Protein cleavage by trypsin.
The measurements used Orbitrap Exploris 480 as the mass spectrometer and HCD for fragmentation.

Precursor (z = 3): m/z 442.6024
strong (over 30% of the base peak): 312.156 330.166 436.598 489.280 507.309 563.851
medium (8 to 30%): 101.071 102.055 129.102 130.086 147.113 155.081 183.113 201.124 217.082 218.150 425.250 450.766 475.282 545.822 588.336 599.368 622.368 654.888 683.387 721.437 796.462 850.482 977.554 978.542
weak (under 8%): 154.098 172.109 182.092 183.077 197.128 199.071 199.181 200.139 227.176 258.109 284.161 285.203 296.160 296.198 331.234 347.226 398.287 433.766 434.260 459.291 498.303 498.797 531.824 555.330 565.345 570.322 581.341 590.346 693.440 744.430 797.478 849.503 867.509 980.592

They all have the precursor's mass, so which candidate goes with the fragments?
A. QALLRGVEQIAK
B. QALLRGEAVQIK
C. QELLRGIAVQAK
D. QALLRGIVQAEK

Select A (QALLRGVEQIAK). b and y ions with a match: 13 for A, 7 for B, 6 for C and 7 for D.

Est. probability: 99%
Assigned peaks:
436.598 → parent-H2O³⁺
489.280 → b9-H2O²⁺
507.309 → y9²⁺
563.851 → y10²⁺
147.113 → y1
218.150 → y2
450.766 → y8²⁺
129.102 → y1-H2O
599.368 → y11²⁺
545.822 → b10-H2O²⁺
130.086 → y1-NH3
622.368 → b6-NH3
588.336 → y5
101.071 → a1
977.554 → b9-H2O
425.250 → b8-H2O²⁺
978.542 → b9-NH3
721.437 → b7-NH3
102.055 → imm(E)
201.124 → y2-NH3
850.482 → b8-NH3
867.509 → b8
581.341 → b11-H2O²⁺
459.291 → y4
331.234 → y3
570.322 → y5-H2O
565.345 → b5-NH3
200.139 → y2-H2O
182.092 → b2-H2O
744.430 → y7
199.181 → LL-CO internal
172.109 → a2
498.797 → y9-NH3²⁺
183.077 → b2-NH3
498.303 → y9-H2O²⁺
590.346 → b11²⁺
258.109 → EQ internal
227.176 → LL internal
296.160 → b3-NH3
434.260 → b8²⁺